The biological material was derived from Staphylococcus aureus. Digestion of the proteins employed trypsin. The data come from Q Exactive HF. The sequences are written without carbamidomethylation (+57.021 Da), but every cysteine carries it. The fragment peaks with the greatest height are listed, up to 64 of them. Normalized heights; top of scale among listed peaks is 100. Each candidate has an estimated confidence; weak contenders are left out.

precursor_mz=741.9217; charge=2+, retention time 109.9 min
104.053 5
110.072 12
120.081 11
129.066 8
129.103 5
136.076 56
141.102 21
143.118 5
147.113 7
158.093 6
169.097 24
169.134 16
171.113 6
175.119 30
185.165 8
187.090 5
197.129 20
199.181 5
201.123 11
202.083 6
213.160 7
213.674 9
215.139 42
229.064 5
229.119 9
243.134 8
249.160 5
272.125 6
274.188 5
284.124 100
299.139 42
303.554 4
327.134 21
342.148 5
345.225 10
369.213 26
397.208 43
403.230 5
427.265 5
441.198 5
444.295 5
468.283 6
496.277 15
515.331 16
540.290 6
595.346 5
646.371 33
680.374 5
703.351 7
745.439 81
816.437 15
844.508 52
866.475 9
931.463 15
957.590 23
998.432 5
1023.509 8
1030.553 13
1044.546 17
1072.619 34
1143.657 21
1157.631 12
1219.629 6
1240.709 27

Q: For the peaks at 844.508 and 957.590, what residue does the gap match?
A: The two peaks differ by 113.082; this matches leucine or isoleucine (L/I), residue mass 113.084.

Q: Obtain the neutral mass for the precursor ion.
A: First m/z − 1.00728, then × 2: 1481.829 Da.

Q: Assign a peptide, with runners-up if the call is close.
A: EIPADLVVMAVGIR
Probability: 99%
Could also be: n/a

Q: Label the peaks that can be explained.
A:
m/z 104.053: M immonium
m/z 158.093: y1-NH3
m/z 175.119: y1
m/z 215.139: a2
m/z 243.134: b2
m/z 284.124: internal PAD
m/z 345.225: y3
m/z 397.208: internal IPAD
m/z 427.265: y4-NH3
m/z 444.295: y4
m/z 496.277: internal PADLV
m/z 515.331: y5
m/z 595.346: internal PADLVV
m/z 646.371: y6
m/z 745.439: y7
m/z 844.508: y8
m/z 957.590: y9
m/z 1072.619: y10
m/z 1143.657: y11
m/z 1240.709: y12

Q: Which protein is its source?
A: NAD(P)/FAD-dependent oxidoreductase (G0004_08445, A0A6B3IPP6), residues 229 to 242; the same sequence is also encoded elsewhere (other genes: 12).

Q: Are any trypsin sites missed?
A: The peptide contains none.